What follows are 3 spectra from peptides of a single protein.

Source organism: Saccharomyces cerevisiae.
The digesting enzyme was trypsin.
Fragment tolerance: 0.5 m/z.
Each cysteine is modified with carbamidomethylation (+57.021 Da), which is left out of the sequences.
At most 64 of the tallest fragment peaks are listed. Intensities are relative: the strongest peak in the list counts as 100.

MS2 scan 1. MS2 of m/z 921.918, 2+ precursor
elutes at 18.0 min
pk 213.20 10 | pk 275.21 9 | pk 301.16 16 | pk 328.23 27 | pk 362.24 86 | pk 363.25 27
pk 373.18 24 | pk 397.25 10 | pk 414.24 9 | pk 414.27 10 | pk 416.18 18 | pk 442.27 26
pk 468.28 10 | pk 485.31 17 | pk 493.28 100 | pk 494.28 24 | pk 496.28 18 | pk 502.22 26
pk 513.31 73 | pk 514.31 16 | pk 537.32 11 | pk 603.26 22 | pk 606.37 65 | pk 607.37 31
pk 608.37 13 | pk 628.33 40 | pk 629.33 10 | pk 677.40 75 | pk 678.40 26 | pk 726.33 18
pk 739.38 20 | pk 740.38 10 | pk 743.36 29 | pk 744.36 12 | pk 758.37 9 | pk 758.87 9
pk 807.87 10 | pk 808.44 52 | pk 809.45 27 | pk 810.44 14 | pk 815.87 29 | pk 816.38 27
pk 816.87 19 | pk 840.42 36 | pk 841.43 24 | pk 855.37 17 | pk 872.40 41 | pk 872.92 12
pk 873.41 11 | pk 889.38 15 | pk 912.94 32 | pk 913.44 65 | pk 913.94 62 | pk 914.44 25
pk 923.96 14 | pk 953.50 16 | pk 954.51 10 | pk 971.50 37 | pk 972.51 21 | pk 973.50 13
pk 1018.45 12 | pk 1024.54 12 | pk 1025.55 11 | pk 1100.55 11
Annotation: [(493.28, "y4"), (362.24, "y3"), (677.40, "y6"), (513.31, "b5"), (606.37, "y5"), (808.44, "y7"), (872.40, "b8"), (628.33, "b6"), (971.50, "y8"), (912.94, "p-H2O++"), (607.37, "y5 isotope"), (815.87, "y14++"), (743.36, "b7"), (363.25, "y3 isotope"), (809.45, "y7 isotope"), (328.23, "b3"), (442.27, "b4"), (678.40, "y6 isotope"), (494.28, "y4 isotope"), (972.51, "y8 isotope"), (496.28, "b5-NH3"), (726.33, "b7-NH3"), (855.37, "b8-NH3"), (485.31, "a5"), (514.31, "b5 isotope"), (953.50, "y8-H2O"), (1018.45, "b9-NH3"), (744.36, "b7 isotope"), (1100.55, "y9"), (414.27, "a4"), (629.33, "b6 isotope"), (213.20, "b2"), (758.37, "y13++"), (275.21, "y2")]
Putative peptide: VIDNADDEYMALMSQK
Assignment confidence: confident

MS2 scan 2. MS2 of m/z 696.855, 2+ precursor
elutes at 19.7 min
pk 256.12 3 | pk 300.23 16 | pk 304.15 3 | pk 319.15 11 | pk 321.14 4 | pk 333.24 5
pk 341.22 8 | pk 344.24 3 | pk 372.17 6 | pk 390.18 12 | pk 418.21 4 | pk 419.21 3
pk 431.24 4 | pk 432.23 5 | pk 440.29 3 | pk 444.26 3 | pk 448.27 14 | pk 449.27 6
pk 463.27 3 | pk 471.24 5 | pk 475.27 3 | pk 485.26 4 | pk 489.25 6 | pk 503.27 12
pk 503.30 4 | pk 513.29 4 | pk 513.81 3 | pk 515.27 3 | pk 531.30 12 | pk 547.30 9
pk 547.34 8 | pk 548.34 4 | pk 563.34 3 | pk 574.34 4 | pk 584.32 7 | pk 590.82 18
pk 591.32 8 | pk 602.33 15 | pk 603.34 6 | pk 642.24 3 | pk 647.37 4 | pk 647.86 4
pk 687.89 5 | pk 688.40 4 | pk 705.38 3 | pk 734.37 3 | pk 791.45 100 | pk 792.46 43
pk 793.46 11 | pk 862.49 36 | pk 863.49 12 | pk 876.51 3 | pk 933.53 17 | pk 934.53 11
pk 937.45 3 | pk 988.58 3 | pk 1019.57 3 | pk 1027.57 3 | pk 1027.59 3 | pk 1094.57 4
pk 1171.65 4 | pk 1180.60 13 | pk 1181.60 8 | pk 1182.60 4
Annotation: [(791.45, "y6"), (792.46, "y6 isotope"), (862.49, "y7"), (590.82, "y10++"), (933.53, "y8"), (300.23, "b3"), (602.33, "b6"), (448.27, "y3"), (1180.60, "y10"), (531.30, "b5"), (863.49, "y7 isotope"), (503.27, "a5"), (934.53, "y8 isotope"), (547.30, "y4"), (1181.60, "y10 isotope"), (584.32, "b6-H2O"), (603.34, "b6 isotope"), (687.89, "p-H2O++"), (432.23, "a4"), (513.29, "b5-H2O"), (647.37, "y11++"), (574.34, "a6"), (431.24, "y3-NH3")]
Putative peptide: VLSCAAPFVWSR
Assignment confidence: confident

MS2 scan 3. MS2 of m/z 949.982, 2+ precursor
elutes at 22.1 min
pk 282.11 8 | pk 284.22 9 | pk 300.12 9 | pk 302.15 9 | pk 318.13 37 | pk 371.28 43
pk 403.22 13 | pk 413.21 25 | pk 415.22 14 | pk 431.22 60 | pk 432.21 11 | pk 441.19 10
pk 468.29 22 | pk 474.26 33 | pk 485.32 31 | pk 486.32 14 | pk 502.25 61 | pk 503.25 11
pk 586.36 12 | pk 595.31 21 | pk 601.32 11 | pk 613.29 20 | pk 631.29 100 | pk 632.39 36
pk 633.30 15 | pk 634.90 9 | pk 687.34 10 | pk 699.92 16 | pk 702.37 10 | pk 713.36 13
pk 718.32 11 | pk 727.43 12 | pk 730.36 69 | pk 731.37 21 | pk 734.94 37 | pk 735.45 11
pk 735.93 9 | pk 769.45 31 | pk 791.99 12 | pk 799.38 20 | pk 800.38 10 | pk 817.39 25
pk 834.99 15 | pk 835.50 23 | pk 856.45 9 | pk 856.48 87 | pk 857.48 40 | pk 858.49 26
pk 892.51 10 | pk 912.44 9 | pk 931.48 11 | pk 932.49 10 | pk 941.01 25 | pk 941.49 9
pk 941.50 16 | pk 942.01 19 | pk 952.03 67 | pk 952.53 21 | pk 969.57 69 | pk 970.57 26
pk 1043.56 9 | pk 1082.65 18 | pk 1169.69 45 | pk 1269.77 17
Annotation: [(631.29, "b6"), (856.48, "y7"), (730.36, "b7"), (969.57, "y8"), (502.25, "b5"), (431.22, "b4"), (1169.69, "y10"), (371.28, "y3"), (857.48, "y7 isotope"), (318.13, "b3"), (734.94, "y13++"), (632.39, "y5"), (474.26, "a5"), (485.32, "y4"), (769.45, "y6"), (970.57, "y8 isotope"), (413.21, "b4-H2O"), (817.39, "b8"), (941.01, "p-H2O++"), (468.29, "y4-NH3"), (731.37, "b7 isotope"), (952.53, "y8-NH3"), (799.38, "b8-H2O"), (613.29, "b6-H2O"), (1082.65, "y9"), (633.30, "y5 isotope"), (834.99, "y15++"), (403.22, "a4"), (503.25, "b5 isotope"), (432.21, "b4 isotope"), (800.38, "b8-H2O isotope"), (892.51, "y16++"), (702.37, "a7"), (300.12, "b3-H2O"), (1043.56, "b10"), (634.90, "y11++"), (912.44, "b9-H2O")]
Putative peptide: DDSLAEVSLISHFNPVR
Assignment confidence: confident

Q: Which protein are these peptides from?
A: Calcium channel YVC1 (YVC1, Q12324).

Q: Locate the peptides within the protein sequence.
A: DDSLAEVSLISHFNPVR (213-229), VLSCAAPFVWSR (340-351), VIDNADDEYMALMSQK (465-480).

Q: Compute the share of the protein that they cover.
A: Of 675 residues, they cover 45 (7%).